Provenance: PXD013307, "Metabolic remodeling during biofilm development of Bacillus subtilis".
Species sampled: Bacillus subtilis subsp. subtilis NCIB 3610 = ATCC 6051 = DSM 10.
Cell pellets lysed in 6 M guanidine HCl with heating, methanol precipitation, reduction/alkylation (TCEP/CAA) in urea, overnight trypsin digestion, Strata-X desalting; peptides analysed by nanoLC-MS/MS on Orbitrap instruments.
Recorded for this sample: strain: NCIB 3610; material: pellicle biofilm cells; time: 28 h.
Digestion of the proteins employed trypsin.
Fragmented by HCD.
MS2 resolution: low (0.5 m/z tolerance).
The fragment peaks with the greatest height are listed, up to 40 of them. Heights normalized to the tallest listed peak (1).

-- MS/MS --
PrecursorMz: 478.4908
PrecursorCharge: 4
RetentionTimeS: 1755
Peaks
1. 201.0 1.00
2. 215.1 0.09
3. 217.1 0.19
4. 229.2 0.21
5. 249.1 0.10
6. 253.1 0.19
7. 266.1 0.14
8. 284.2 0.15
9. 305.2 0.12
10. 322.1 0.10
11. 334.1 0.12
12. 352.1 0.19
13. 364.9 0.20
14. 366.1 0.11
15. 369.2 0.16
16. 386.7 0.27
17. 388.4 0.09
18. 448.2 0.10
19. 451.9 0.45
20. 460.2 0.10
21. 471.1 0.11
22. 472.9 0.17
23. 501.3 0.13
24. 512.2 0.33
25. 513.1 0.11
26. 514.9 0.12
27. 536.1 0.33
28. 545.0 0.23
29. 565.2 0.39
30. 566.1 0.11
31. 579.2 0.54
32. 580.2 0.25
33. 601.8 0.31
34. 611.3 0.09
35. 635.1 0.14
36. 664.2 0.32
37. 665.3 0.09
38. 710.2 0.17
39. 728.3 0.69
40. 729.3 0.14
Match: HDVQVMIEGPGHVPMHK
P(correct): 99%
Modifications: none | Molecular formula: C83H131N25O23S2 | Error: +2.6 ppm | Matched intensity: 37% | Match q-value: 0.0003 | Species: Bacillus subtilis | Neutral mass: 1909.934 Da
Assigned peaks:
ion	m/z
b2	253.1
y2-H2O	266.1
y2	284.2
b3-H2O	334.1
b3	352.1
y8^2	451.9
y4	512.2
y4 isotope	513.1
y10^2 or b10-H2O^2	545.0
b5	579.2
b5 isotope	580.2
y11^2	601.8
y5	611.3
b6	710.2